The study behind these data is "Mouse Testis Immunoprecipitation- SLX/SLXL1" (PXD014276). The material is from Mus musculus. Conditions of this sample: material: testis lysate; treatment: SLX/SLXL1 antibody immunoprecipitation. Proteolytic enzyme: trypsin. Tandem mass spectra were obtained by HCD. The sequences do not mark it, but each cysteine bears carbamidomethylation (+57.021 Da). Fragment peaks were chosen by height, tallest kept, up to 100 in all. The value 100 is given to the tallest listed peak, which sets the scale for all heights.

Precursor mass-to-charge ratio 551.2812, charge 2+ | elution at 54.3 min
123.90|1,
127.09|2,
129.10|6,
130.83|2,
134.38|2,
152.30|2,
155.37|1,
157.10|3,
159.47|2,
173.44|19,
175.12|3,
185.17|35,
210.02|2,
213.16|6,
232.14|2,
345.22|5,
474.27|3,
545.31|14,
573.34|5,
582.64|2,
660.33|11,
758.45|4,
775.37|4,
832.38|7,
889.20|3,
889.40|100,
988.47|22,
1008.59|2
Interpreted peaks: 175.12 (y1 +R), 232.14 (y2 +G), 345.22 (y3 +L), 474.27 (y4 +E), 545.31 (y5 +A), 660.33 (y6 +D), 775.37 (y7 +D), 832.38 (y8 +G), 889.40 (y9 +G), 988.47 (y10 +V), 213.16 (b2 +IV), 185.17 (a2), 129.10 (int. VG-28), 157.10 (int. VG)
Sequence: IVGGDDAELGR (99%)
Modified residues: none | Elemental formula: C45H76N14O18 | Precursor error: +1.5 ppm | Backbone bonds with an ion: 10 of 10 | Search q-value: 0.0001 | Organism: Mus musculus | Neutral mass: 1100.548 Da